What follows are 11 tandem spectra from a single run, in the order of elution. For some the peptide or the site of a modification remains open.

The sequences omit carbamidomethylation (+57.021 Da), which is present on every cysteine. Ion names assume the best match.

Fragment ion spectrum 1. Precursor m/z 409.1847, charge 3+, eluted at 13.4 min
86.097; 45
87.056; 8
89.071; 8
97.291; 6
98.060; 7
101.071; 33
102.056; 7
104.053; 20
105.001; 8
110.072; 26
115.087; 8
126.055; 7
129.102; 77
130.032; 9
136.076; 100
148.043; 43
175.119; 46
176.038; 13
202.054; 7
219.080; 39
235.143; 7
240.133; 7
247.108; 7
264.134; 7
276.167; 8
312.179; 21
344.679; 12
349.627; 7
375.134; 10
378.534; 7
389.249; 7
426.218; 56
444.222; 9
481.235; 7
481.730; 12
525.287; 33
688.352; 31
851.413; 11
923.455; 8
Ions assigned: -
Plausible peptides: unassigned

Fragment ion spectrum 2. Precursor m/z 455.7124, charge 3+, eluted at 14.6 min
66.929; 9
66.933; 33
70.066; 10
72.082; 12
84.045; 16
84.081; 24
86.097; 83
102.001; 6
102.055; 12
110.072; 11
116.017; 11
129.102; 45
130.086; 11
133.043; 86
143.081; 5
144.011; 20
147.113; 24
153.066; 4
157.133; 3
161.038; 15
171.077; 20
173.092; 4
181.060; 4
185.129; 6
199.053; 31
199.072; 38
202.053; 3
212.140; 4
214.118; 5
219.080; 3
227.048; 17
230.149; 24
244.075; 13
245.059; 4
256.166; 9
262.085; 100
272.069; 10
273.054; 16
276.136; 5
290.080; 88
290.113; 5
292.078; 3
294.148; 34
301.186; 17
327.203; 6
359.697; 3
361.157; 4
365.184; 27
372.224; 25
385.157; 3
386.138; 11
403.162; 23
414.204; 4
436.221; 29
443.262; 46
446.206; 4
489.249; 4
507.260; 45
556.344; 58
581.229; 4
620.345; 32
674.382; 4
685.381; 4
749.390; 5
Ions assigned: -
Plausible peptides: no peptide assigned
Part of the spectrum fits: CELAAAM(+15.99)K [z=2] - y_1 147.113, b_2 290.080, y_2 294.148, y_3 365.184, b_3 403.162, y_4 436.221, y_5 507.260, y_6 620.345, y_7 749.390

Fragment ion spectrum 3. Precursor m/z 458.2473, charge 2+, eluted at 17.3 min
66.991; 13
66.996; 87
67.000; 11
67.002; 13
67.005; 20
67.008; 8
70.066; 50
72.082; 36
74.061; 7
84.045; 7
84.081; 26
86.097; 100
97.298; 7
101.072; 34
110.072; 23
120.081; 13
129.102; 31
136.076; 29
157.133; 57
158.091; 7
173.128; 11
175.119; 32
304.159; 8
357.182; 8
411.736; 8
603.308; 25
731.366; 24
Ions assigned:
175.119,y_1
304.159,y_2
603.308,y_5
731.366,y_6
158.091,y_1-NH3
357.182,y_6-H2O^2+
157.133,a_2
84.045,imm E-H2O
86.097,imm L/I
101.072,imm Q
Plausible peptides:
1. ALQGELER	75%
2. something else	25%

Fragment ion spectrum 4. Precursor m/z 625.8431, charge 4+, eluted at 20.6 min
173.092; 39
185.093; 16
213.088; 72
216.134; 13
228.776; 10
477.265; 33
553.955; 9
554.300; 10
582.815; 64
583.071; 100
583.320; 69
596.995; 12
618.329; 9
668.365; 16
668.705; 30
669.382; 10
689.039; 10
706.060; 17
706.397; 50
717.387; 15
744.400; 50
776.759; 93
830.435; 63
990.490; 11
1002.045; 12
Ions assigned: -
Plausible peptides: not identified

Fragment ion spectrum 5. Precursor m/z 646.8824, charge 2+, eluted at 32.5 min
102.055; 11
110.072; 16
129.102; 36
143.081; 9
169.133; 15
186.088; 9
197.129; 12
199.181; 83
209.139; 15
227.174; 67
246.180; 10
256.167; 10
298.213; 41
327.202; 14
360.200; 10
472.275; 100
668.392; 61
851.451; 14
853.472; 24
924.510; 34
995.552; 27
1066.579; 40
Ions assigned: -
Plausible peptides: not identified

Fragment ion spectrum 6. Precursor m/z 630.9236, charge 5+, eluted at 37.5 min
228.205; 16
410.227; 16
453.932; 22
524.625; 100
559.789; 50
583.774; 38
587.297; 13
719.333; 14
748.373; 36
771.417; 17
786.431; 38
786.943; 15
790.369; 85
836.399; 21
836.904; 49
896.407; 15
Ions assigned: -
Plausible peptides: none found

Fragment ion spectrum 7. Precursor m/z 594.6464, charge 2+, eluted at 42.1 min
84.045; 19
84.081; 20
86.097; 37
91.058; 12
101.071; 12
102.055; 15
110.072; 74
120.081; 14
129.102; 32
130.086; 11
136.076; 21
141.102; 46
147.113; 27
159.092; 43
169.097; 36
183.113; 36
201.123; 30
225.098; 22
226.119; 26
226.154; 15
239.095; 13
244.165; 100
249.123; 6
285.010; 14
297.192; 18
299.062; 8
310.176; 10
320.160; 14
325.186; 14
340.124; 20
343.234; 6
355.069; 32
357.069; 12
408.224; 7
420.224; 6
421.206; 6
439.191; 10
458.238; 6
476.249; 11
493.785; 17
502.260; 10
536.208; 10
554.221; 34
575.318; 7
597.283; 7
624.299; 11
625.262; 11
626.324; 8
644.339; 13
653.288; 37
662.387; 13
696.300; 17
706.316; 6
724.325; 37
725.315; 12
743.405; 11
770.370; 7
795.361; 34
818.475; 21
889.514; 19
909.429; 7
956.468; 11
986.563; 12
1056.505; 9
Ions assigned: -
Plausible peptides: unidentified

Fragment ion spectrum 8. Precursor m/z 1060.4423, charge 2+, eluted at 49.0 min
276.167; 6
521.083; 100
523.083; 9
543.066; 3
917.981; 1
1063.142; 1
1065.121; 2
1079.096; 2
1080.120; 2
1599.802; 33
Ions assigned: -
Plausible peptides: no confident match

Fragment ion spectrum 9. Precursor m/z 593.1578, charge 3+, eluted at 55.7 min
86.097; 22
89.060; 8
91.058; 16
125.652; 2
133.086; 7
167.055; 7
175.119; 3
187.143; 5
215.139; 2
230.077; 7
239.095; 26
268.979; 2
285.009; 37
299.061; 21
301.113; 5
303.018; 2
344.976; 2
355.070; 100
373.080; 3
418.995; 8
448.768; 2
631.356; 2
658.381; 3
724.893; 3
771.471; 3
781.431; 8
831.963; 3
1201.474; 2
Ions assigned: -
Plausible peptides: not identified

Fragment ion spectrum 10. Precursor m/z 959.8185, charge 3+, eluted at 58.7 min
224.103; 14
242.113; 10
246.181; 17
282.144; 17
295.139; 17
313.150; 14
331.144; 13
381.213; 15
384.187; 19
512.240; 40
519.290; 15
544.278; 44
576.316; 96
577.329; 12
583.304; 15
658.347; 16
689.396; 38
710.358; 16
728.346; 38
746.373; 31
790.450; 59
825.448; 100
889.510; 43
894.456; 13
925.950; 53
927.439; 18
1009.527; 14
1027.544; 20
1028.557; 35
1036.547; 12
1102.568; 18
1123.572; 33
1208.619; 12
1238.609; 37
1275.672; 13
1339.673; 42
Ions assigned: -
Plausible peptides: unassigned

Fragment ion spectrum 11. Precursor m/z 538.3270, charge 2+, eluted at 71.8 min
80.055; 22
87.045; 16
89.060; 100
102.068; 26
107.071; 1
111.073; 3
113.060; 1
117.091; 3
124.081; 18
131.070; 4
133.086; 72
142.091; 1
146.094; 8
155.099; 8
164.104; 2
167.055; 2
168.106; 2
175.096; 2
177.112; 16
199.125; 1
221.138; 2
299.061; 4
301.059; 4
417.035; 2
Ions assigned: -
Plausible peptides: none found

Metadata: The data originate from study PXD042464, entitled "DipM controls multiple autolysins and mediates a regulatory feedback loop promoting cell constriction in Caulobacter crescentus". The sample was prepared from Caulobacter vibrioides. Experimental condition: strain: NA1000 derivative; material: cells; extract: anti-FLAG co-immunoprecipitation after formaldehyde crosslinking. The protease here was trypsin. Instrument: Q Exactive Plus, HCD.